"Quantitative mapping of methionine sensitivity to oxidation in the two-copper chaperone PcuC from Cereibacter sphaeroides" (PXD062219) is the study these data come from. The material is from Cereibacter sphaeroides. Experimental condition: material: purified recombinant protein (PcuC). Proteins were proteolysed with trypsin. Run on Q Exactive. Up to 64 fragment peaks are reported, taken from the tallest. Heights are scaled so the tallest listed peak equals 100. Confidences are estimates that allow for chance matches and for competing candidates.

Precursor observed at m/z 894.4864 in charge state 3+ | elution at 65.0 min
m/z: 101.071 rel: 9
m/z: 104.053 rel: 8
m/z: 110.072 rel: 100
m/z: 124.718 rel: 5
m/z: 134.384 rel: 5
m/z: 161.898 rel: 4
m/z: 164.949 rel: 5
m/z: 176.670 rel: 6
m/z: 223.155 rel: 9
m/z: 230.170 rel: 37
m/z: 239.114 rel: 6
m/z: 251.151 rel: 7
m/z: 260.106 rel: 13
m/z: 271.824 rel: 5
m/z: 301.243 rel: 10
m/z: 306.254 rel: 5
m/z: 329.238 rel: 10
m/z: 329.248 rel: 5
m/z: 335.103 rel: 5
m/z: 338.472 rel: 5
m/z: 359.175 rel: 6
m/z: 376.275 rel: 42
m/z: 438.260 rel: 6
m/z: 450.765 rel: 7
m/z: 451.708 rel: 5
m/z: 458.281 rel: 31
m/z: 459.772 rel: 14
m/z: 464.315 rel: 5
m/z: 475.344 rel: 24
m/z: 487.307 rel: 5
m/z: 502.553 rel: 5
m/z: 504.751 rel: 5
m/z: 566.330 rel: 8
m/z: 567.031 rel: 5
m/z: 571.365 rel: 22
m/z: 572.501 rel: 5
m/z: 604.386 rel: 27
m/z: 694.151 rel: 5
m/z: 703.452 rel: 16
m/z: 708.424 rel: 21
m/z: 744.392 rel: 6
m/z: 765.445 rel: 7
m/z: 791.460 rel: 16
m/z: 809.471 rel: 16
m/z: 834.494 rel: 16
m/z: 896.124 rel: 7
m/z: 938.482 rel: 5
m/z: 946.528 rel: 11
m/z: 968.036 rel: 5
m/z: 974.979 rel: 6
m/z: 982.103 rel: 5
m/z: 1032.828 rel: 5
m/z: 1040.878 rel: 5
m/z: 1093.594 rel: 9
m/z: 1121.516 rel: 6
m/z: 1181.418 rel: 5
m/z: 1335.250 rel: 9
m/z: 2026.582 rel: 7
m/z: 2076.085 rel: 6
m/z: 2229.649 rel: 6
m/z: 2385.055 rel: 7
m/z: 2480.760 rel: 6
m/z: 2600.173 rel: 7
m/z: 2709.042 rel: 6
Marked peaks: 376.275 y1+, 475.344 y2+, 604.386 y3+, 703.452 y4+, 834.494 y5+, 1093.594 y7+, 329.238 b1+, 458.281 b2+, 571.365 b3+, 708.424 b4+, 809.471 b5+, 946.528 b6+, 744.392 b12++, 791.460 b5-H2O+, 301.243 a1+, 223.155 int(LH-CO), 239.114 int(HT), 251.151 int(LH), 260.106 int(MQ), 359.175 int(VMQ), 101.071 immonium Q, 104.053 immonium M, 110.072 immonium H, 230.170 intact tag
Best hit: [+229.1629]-VELHTHLAGQDGVMQMVEVK[+229.1629] picked at isotope +2
How sure: high
Modified residues: a TMT 6/10/11-plex tag on the N-terminus and a TMT 6/10/11-plex tag on K20; Calculated monoisotopic mass: 2678.4290 Da; Bonds covered: 13 of 19; Protein match: Copper chaperone PCu(A)C (RSP_2017, Q3J4W6); Location: 69-88; Protein's organism: Cereibacter sphaeroides; Neutral mass: 2680.437 Da (M+2 peak)